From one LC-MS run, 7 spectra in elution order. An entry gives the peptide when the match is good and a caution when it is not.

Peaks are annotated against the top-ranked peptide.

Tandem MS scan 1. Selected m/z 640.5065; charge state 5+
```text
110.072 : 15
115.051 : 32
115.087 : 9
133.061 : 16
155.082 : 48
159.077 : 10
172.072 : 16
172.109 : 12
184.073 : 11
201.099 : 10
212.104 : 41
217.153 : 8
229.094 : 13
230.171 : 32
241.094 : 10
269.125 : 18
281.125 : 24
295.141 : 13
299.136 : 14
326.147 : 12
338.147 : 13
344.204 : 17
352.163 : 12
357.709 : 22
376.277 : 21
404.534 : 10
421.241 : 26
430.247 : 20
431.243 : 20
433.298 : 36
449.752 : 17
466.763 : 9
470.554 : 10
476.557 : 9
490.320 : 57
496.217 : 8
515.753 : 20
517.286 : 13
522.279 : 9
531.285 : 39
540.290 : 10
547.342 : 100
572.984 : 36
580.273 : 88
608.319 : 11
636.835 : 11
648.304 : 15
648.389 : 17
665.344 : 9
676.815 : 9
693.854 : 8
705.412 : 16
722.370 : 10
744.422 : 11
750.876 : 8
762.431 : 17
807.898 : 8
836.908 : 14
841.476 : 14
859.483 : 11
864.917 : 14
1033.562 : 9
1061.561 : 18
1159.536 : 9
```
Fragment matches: 376.28: y1 +K(+229.16), 433.30: y2 +G, 217.15: y2²⁺, 490.32: y3 +G, 547.34: y4 +G, 648.39: y5 +T, 705.41: y6 +G, 762.43: y7 +G, 859.48: y8 +P, 430.25: y8²⁺, 515.75: b7²⁺, 1159.54: b8 +E, 580.27: b8²⁺, 344.20: y6-H2O²⁺, 744.42: y7-H2O, 841.48: y8-H2O, 421.24: y8-H2O²⁺, 449.75: y9-H2O²⁺, 357.71: b5-H3PO4²⁺, 431.24: b6-H3PO4²⁺, 466.76: b7-H3PO4²⁺, 1061.56: b8-H3PO4, 531.29: b8-H3PO4²⁺, 608.32: b10-H3PO4²⁺, 648.30: b10-H2O²⁺, 636.84: b11-H3PO4²⁺, 676.82: b11-H2O²⁺, 665.34: b12-H3PO4²⁺, 693.85: b13-H3PO4²⁺, 722.37: b14-H3PO4²⁺, 750.88: b15-H3PO4²⁺, 807.90: b17-H3PO4²⁺, 864.92: b19-H3PO4²⁺, 115.05: int. GG, 155.08: int. PG, 159.08: int. SA, 172.07: int. GGG, 212.10: int. PGG, 229.09: int. GGGG, 269.13: int. PGGG, 299.14: int. PGGS, 326.15: int. PGGGG, 230.17: cleaved tag
Peptide: (+229.16)-ARTSS(+79.97)FAEPGGGGGGGGGGPGGSASGPGGTGGGK(+229.16)
Match confidence: 55%
Also possible: (+229.16)-ARTS(+79.97)SFAEPGGGGGGGGGGPGGSASGPGGTGGGK(+229.16) (confidence 35%); (+229.16)-ART(+79.97)SSFAEPGGGGGGGGGGPGGSASGPGGTGGGK(+229.16) (confidence 10%)

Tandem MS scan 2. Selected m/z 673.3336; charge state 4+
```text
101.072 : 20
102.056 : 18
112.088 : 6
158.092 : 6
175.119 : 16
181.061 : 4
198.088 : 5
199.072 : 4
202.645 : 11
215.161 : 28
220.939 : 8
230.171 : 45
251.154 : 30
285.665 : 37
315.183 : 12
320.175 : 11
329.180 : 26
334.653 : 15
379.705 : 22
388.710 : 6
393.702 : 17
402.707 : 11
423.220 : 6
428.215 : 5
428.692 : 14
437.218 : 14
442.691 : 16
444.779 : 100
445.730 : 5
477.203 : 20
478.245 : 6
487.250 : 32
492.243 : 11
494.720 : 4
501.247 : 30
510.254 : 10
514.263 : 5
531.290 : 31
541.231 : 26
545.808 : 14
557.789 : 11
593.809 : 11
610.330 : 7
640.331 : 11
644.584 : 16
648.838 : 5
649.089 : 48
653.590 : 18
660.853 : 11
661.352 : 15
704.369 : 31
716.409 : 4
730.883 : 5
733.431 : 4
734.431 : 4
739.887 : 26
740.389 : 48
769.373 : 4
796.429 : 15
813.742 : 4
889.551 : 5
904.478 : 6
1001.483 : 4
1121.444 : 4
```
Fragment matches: 175.12: y1 +R, 531.29: y5, 444.78: y6²⁺ +K(+229.16), 545.81: y8²⁺ +SD, 610.33: y9²⁺ +E, 660.85: y10²⁺ +T, 704.37: y11²⁺ +S, 739.89: y12²⁺ +A, 796.43: y13²⁺ +L, 251.15: b2²⁺ +(+229.16)-RD, 334.65: b3²⁺ +S(+79.97), 442.69: b5²⁺ +SE, 158.09: y1-NH3, 514.26: y5-NH3, 730.88: y12-H2O²⁺, 285.67: b3-H3PO4²⁺, 329.18: b4-H3PO4²⁺, 393.70: b5-H3PO4²⁺, 437.22: b6-H3PO4²⁺, 477.20: b6-H2O²⁺, 1001.48: b7-H3PO4, 501.25: b7-H3PO4²⁺, 541.23: b7-H2O²⁺, 557.79: b8-H3PO4²⁺, 648.84: precursor-H3PO4⁴⁺, 101.07: Q immonium, 102.06: E immonium, 112.09: R-NH3 immonium, 230.17: cleaved tag, 661.35: y10²⁺+i
Peptide: (+229.16)-RDS(+79.97)SESQLASTESDK(+229.16)PTTGR
Match confidence: 95%
Also possible: nothing close
PTMs: a TMT 6/10/11-plex tag on the N-terminus, phosphorylation on S3 and a TMT 6/10/11-plex tag on K15
Calculated monoisotopic mass: 2689.2962 Da
Explained intensity: 61%

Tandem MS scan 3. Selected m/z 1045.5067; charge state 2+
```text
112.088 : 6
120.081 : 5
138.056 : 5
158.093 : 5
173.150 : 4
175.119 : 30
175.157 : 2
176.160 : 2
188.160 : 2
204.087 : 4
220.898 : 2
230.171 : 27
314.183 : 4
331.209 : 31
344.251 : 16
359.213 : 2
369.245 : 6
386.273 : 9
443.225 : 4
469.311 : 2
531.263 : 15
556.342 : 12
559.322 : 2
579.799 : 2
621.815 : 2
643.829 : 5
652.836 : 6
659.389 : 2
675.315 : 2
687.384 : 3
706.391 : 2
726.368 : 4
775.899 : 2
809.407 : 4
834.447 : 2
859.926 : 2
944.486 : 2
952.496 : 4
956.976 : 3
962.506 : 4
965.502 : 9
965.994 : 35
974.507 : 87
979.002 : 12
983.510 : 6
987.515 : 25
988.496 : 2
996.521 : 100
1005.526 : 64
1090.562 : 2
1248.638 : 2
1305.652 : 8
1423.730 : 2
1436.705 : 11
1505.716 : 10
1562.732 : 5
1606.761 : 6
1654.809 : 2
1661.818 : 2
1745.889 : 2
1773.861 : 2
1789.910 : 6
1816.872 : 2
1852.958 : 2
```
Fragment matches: 175.12: y1 +R, 331.21: y3 +GV, 559.32: y5 +VE, 706.39: y6 +F, 834.45: y7 +Q, 962.51: y8 +Q, 1090.56: y9 +Q, 1248.64: y11 +GT, 1305.65: y12 +G, 1436.71: y13 +M, 386.27: b1 +(+229.16)-R, 158.09: y1-NH3, 314.18: y3-NH3, 443.23: y4-NH3, 944.49: y8-H2O, 1505.72: y14-H3PO4, 1606.76: y15-H3PO4, 469.31: b2-H2O, 556.34: b3-H3PO4, 687.38: b4-H3PO4, 579.80: b9-H3PO4²⁺, 643.83: b10-H3PO4²⁺, 1661.82: b13-H3PO4, 859.93: b14-H3PO4²⁺, 996.52: precursor-H3PO4²⁺, 112.09: R-NH3 immonium, 120.08: F immonium, 230.17: cleaved tag
Peptide: (+229.16)-RTS(+79.97)MGGTQQQFVEGVR
Match confidence: 85%
Also possible: (+229.16)-RT(+79.97)SMGGTQQQFVEGVR (confidence 10%)
PTMs: a TMT 6/10/11-plex tag on the N-terminus and phosphorylation on S3
Calculated monoisotopic mass: 2088.9979 Da
Explained intensity: 46%

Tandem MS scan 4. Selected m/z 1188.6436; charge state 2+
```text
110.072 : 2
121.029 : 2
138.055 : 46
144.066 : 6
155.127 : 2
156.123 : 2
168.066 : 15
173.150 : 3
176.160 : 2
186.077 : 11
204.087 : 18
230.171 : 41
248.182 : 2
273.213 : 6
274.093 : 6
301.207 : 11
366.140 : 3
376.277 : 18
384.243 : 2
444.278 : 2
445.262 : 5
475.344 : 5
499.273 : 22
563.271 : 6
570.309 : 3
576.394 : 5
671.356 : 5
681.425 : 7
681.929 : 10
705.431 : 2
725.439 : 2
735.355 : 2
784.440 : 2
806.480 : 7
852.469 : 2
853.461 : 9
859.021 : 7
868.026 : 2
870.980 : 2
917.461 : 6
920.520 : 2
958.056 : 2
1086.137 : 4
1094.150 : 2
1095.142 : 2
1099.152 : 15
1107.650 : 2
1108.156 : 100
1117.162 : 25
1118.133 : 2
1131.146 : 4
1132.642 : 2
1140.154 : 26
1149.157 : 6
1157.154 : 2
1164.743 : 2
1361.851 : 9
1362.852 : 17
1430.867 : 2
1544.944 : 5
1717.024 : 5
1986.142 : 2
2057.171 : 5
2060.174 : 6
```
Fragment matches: 376.28: y1 +K(+229.16), 475.34: y2 +V, 576.39: y3 +T, 705.43: y4 +E, 806.48: y5 +T, 1361.85: y8 +PTK(+229.16), 681.43: y8²⁺, 301.21: b1 +(+229.16)-A, 563.27: b3 +M(+15.99)D, 735.36: b5 +AT, 1430.87: y9-H3PO4, 384.24: b2-CH4SO, 499.27: b3-CH4SO, 570.31: b4-CH4SO, 671.36: b5-CH4SO, 784.44: b6-CH4SO, 917.46: b7-H3PO4, 273.21: a1, 230.17: cleaved tag, 681.93: y8²⁺+i
Peptide: (+229.16)-AM(+15.99)DATLS(+79.97)PTK(+229.16)TETVK(+229.16)
Match confidence: 98%
Also possible: nothing close
PTMs: a TMT 6/10/11-plex tag on the N-terminus, oxidation on M2, phosphorylation on S7, a TMT 6/10/11-plex tag on K10 and a TMT 6/10/11-plex tag on K15
Calculated monoisotopic mass: 2375.2628 Da
Explained intensity: 30%

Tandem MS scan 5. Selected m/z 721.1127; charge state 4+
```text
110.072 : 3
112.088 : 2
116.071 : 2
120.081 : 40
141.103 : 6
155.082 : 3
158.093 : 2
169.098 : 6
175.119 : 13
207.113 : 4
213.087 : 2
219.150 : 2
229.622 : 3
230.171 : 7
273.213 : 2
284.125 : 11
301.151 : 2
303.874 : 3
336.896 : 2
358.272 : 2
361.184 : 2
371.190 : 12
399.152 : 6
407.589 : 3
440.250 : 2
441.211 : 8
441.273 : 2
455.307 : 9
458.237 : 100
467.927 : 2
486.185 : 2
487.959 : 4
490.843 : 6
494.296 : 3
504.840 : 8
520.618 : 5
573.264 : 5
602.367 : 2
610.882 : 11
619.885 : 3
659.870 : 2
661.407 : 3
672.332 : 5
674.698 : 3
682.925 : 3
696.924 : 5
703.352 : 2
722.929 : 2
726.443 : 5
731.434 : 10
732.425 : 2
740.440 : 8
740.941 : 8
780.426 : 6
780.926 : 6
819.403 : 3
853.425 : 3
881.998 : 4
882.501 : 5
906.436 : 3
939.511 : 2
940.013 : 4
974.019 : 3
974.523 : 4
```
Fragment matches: 175.12: y1 +R, 361.18: y3 +GE, 458.24: y4 +P, 229.62: y4²⁺, 573.26: y5 +D, 672.33: y6 +V, 819.40: y7 +F, 906.44: y8 +S, 659.87: b7²⁺, 440.25: b7³⁺, 158.09: y1-NH3, 441.21: y4-NH3, 455.31: b4-H3PO4²⁺, 504.84: b5-H3PO4²⁺, 610.88: b7-H3PO4²⁺, 661.41: b8-H3PO4²⁺, 696.92: b9-H3PO4²⁺, 740.44: b10-H3PO4²⁺, 780.43: b10-H2O²⁺, 882.00: b13-H3PO4²⁺, 939.51: b14-H3PO4²⁺, 141.10: int. PA-CO, 155.08: int. PG, 169.10: int. PA, 213.09: int. PD, 284.13: int. PAD, 399.15: int. PADD, 486.19: int. PADDS, 112.09: R-NH3 immonium, 120.08: F immonium, 230.17: cleaved tag, 740.94: b10-H3PO4²⁺+i, 780.93: b10-H2O²⁺+i, 882.50: b13-H3PO4²⁺+i, 940.01: b14-H3PO4²⁺+i
Peptide: (+229.16)-RK(+229.16)PS(+79.97)VPDTASPADDSFVDPGER
Match confidence: 99%
Also possible: nothing close
PTMs: a TMT 6/10/11-plex tag on the N-terminus, a TMT 6/10/11-plex tag on K2 and phosphorylation on S4
Calculated monoisotopic mass: 2880.4061 Da
Explained intensity: 76%

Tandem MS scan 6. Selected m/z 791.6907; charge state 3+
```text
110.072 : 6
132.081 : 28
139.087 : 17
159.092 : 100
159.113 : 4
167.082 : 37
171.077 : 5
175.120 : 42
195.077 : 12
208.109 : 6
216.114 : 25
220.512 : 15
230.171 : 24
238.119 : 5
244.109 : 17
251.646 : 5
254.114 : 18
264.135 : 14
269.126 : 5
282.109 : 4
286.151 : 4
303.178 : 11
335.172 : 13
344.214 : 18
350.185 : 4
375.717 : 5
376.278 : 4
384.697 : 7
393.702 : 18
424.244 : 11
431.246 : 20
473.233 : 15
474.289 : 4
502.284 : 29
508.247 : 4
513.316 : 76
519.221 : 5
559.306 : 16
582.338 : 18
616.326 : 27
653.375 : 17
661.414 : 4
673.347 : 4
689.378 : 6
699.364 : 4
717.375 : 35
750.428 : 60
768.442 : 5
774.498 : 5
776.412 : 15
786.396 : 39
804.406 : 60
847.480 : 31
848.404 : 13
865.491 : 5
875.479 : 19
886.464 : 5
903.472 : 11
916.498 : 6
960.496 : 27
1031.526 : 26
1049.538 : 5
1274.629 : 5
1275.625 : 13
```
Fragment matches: 175.12: y1 +R, 303.18: y2 +Q, 513.32: y4 +PL, 848.40: y7 +PAS(+79.97), 473.23: y8²⁺ +P, 344.21: b1 +(+229.16)-N, 431.25: b2 +S, 502.28: b3 +A, 559.31: b4 +G, 616.33: b5 +G, 717.38: b6 +T, 804.41: b7 +S, 903.47: b8 +V, 960.50: b9 +G, 286.15: y2-NH3, 582.34: y5-H3PO4, 653.38: y6-H3PO4, 750.43: y7-H3PO4, 375.72: y7-H3PO4²⁺, 847.48: y8-H3PO4, 424.24: y8-H3PO4²⁺, 699.36: b6-H2O, 786.40: b7-H2O, 474.29: a3, 689.38: a6, 776.41: a7, 875.48: a8, 216.11: int. GW-CO, 244.11: int. GW, 159.09: W immonium, 230.17: cleaved tag
Peptide: (+229.16)-NSAGGTSVGWDS(+79.97)PPAS(+79.97)PLQR
Match confidence: 99%
Also possible: nothing close
PTMs: a TMT 6/10/11-plex tag on the N-terminus, phosphorylation on S12 and phosphorylation on S16
Calculated monoisotopic mass: 2372.0402 Da
Explained intensity: 71%

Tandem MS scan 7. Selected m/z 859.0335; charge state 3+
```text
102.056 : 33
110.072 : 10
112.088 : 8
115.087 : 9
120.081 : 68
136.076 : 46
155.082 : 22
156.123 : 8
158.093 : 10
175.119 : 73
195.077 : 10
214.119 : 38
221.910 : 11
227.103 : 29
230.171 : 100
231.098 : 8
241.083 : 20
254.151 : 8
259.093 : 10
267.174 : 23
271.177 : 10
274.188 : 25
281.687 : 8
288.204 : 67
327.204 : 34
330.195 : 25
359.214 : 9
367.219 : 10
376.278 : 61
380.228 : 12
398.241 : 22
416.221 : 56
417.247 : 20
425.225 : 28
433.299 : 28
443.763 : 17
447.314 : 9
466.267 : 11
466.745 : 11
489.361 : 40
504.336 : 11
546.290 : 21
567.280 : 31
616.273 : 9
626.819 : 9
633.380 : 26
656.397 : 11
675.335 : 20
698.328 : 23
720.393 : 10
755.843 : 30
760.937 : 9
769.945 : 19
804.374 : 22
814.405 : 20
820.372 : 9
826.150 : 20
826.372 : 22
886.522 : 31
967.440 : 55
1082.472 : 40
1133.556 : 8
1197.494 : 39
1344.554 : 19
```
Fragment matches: 175.12: y1 +R, 288.20: y2 +I, 417.25: y3 +E, 546.29: y4 +E, 675.34: y5 +E, 804.37: y6 +E, 967.44: y7 +Y, 1082.47: y8 +D, 1197.49: y9 +D, 1344.55: y10 +F, 267.17: b2²⁺ +(+229.16)-FR, 616.27: b9²⁺, 158.09: y1-NH3, 271.18: y2-NH3, 330.20: b4-H3PO4²⁺, 416.22: b6-H3PO4²⁺, 466.75: b7-H3PO4²⁺, 1133.56: b9-H3PO4, 567.28: b9-H3PO4²⁺, 698.33: b11-H3PO4²⁺, 755.84: b12-H3PO4²⁺, 826.37: precursor-H3PO4³⁺, 231.10: int. EE-CO, 241.08: int. EE-H2O, 259.09: int. EE, 102.06: E immonium, 112.09: R-NH3 immonium, 120.08: F immonium, 136.08: Y immonium, 230.17: cleaved tag
Peptide: (+229.16)-FRGS(+79.97)GDTSNFDDYEEEEIR
Match confidence: 95%
Also possible: nothing close
PTMs: a TMT 6/10/11-plex tag on the N-terminus and phosphorylation on S4
Calculated monoisotopic mass: 2574.0751 Da
Explained intensity: 59%

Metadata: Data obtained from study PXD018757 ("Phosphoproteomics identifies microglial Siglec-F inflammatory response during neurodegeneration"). Biological source: Mus musculus. Phosphoproteomics of mouse models of neurodegeneration (CK-p25, 5XFAD, Tau P301S) in hippocampus and cortex, compared with wild-type or control mice. TMT-multiplexed peptides were enriched for phosphotyrosine, MAPK/CDK substrate motifs or global phosphopeptides. Sample details: method: TMT labelled, phosphopeptide enrichment, LC-MS/MS. Protease for the digest: trypsin. Fragmentation mode: HCD.